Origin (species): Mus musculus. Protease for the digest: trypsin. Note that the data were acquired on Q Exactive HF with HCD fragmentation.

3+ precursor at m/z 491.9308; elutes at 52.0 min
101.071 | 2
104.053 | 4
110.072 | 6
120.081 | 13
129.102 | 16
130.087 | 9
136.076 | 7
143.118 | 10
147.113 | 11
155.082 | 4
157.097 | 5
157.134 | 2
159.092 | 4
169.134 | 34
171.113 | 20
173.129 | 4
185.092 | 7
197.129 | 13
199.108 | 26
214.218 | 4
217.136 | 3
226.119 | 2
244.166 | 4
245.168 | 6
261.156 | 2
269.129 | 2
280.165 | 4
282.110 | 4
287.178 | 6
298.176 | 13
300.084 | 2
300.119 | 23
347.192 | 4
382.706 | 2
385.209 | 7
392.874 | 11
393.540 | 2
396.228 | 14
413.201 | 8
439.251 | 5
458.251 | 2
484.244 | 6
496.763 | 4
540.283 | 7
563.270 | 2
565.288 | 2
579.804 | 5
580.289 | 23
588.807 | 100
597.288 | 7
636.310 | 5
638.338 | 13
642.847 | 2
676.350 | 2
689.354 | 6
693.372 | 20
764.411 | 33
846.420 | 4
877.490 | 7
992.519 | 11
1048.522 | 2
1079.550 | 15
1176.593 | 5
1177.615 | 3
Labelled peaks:
147.113 → y1 +K
580.289 → y5
693.372 → y6 +I
347.192 → y6++
764.411 → y7 +A
382.706 → y7++
877.490 → y8 +I
439.251 → y8++
992.519 → y9 +D
496.763 → y9++
1079.550 → y10 +S
540.283 → y10++
1176.593 → y11 +P
588.807 → y11++
392.874 → y11+++
638.338 → y12++ +V
199.108 → b2 +TP
298.176 → b3 +V
597.288 → b6 +PSD
129.102 → y1-H2O
130.087 → y1-NH3
676.350 → y6-NH3
579.804 → y11-H2O++
280.165 → b3-H2O
171.113 → a2
157.097 → internal PS-CO
169.134 → internal PV-CO
185.092 → internal PS
197.129 → internal PV
282.110 → internal PSD-H2O
300.119 → internal PSD
413.201 → internal PSDI
484.244 → internal PSDIA
Top hit: TPVPSDIAISRSCK
Certainty: 0.99
Modified residues: none | Chemical formula: C62H108N18O21S | Intensity explained: 78% | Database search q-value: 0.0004 | Source protein: C-1-tetrahydrofolate synthase, cytoplasmic (Mthfd1, Q922D8) | Organism: Mus musculus | Measured neutral mass: 1472.771 Da | Stretches of unproven order: T1-P2, S10-C13